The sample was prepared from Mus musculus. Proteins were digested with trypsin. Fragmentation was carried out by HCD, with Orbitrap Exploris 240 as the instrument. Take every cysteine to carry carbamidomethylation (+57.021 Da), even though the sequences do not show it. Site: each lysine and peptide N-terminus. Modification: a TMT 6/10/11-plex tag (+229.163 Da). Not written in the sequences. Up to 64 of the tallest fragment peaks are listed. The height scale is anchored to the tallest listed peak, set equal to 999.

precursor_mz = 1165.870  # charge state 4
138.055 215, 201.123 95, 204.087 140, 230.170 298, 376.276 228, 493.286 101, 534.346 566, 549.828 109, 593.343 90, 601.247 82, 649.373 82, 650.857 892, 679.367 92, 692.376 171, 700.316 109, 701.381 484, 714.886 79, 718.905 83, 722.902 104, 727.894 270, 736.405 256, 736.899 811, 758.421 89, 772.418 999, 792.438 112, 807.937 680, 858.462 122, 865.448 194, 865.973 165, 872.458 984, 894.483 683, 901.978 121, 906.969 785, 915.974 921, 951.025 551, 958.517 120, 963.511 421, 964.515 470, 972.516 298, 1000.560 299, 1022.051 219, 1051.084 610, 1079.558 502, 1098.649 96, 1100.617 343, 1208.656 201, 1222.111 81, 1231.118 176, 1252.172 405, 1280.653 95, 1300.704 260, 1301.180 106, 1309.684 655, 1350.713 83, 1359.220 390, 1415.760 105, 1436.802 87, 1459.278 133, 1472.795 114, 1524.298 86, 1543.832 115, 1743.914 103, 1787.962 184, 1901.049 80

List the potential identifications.
RTGPAATTLSDTAAAESLVDSSEVTVIGFFKDVESDSAK
Estimated confidence: 0.99
Competing matches: none close

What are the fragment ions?
201.123	int. LS
230.170	intact tag
376.276	y1
493.286	b8 2+
534.346	y3
549.828	b9 2+
593.343	b10 2+
649.373	y4
650.857	b11 2+
692.376	b12-H2O 2+
701.381	b12 2+
718.905	y9 2+
727.894	b13-H2O 2+
736.405	y5
736.899	b13 2+
772.418	b14 2+
792.438	y10 2+
807.937	b15 2+
865.448	y6
865.973	y11 2+
872.458	b16 2+
894.483	y12 2+
906.969	b17-H2O 2+
915.974	b17 2+
951.025	y13 2+
963.511	b18-H2O 2+
964.515	y7
972.516	b18 2+
1000.560	y14 2+
1022.051	b19 2+
1051.084	y15 2+
1098.649	b9
1100.617	y16 2+
1208.656	y18 2+
1222.111	b23-H2O 2+
1231.118	b23 2+
1252.172	y19 2+
1280.653	b24 2+
1300.704	b11
1301.180	y20-NH3 2+
1309.684	y20 2+
1350.713	y21-NH3 2+
1359.220	y21 2+
1415.760	y22 2+
1436.802	y9
1459.278	y23 2+
1472.795	b13
1543.832	b14
1743.914	b16
1787.962	y12
1901.049	y13

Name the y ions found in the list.
y1, y3, y4, y5, y6, y7, y9, y10, y11, y12, y13, y14, y15, y16, y18, y19, y20, y21, y22 and y23.

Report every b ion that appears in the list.
b8, b9, b10, b11, b12, b13, b14, b15, b16, b17, b18, b19, b23 and b24.